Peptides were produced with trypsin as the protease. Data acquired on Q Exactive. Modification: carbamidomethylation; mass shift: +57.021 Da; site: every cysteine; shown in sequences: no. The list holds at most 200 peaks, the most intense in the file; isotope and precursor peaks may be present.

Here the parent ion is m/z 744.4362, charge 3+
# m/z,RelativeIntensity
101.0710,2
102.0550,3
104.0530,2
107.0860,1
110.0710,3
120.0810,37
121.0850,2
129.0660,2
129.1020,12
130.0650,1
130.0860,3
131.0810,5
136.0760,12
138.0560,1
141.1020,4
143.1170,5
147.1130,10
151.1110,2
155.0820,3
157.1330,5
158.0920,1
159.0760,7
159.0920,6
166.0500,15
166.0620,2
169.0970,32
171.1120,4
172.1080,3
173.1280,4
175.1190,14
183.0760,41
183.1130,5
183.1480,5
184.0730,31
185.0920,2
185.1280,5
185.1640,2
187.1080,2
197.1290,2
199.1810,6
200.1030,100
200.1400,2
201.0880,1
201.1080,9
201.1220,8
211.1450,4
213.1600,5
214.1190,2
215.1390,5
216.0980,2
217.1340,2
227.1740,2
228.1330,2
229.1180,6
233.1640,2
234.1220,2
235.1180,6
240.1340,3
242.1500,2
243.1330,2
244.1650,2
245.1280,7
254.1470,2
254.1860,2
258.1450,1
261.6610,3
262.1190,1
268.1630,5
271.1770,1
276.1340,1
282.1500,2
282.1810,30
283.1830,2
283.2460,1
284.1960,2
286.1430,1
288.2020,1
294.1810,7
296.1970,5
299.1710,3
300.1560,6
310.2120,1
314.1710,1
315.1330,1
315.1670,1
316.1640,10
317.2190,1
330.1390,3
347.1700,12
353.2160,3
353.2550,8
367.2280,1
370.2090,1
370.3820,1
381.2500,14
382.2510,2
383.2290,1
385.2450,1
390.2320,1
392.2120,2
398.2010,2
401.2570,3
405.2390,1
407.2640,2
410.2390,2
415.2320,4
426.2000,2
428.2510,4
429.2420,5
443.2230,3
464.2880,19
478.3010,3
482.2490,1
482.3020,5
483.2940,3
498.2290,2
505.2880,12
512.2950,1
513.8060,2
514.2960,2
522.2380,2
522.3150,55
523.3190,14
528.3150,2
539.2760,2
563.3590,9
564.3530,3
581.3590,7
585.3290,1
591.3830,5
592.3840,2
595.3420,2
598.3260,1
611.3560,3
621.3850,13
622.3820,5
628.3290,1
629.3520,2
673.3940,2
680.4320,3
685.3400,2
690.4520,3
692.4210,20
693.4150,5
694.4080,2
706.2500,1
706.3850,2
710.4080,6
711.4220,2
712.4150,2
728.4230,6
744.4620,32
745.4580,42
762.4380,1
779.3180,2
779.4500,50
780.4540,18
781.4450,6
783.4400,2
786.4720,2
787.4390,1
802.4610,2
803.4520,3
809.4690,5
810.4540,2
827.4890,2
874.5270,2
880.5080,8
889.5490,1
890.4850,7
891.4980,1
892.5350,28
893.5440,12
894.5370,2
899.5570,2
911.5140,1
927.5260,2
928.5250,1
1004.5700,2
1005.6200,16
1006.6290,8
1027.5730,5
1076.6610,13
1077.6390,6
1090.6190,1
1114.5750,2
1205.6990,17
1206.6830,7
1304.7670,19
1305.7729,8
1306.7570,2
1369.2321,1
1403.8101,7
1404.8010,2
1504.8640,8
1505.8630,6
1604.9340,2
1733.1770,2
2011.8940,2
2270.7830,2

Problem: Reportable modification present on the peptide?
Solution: None.

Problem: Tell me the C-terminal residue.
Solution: Residue: arginine (R).

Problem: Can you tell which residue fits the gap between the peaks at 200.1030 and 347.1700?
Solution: Taking the difference yields 147.0670, in agreement with phenylalanine (F), residue mass 147.0684.

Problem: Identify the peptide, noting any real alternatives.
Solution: AQFPAIVTVVEALISAVPHIR (0.99)

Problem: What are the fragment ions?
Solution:
ion	m/z
imm. Q	101.0710
imm. E	102.0550
imm. H	110.0710
imm. F	120.0810
imm. F iso1	121.0850
int SA-CO	131.0810
int PA-CO	141.1020
int AV-CO	143.1170
int AI-CO	157.1330
y1-NH3	158.0920
int SA	159.0760
int PA	169.0970
int AV	171.1120
a2	172.1080
int VT-CO	173.1280
y1	175.1190
b2-NH3	183.0760
int VT-H2O	183.1130
int AI	185.1280
int IV-CO	185.1640
int VP	197.1290
int LI-CO	199.1810
b2	200.1030
int EA	201.0880
b2 iso1	201.1080
int VT	201.1220
int IV	213.1600
int FP-CO	217.1340
int LI	227.1740
int VE	229.1180
int PH	235.1180
int SAV-H2O	240.1340
int FP	245.1280
int SAV	258.1450
y4++	261.6610
int AVP	268.1630
y2-NH3	271.1770
int QF	276.1340
int PAI	282.1810
int PAI iso1	283.1830
int AIV	284.1960
y2	288.2020
int VEA	300.1560
int EAL	314.1710
int FPA	316.1640
b3	347.1700
int PAIV	381.2500
int PAIV iso1	382.2510
int AIVT	385.2450
y7++	390.2320
y4-NH3	505.2880
y4	522.3150
y4 iso1	523.3190
y5	621.3850
y6	692.4210
y13-H2O++	693.4150
y7	779.4500
y7 iso1	780.4540
b8-H2O	810.4540
y8-H2O	874.5270
y8	892.5350
y8 iso1	893.5440
b9	927.5260
b9 iso1	928.5250
y9	1005.6200
y9 iso1	1006.6290
y10	1076.6610
y11	1205.6990
y12	1304.7670
y12 iso1	1305.7729

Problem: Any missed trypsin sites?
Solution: No site was missed.

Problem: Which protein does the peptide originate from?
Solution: Rtg2-like protein (rtg2, V5IQG0), residues 354 to 374.

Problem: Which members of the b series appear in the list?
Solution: b2, b3 and b9.

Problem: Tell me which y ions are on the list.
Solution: y1, y2, y4, y5, y6, y7, y8, y9, y10, y11 and y12.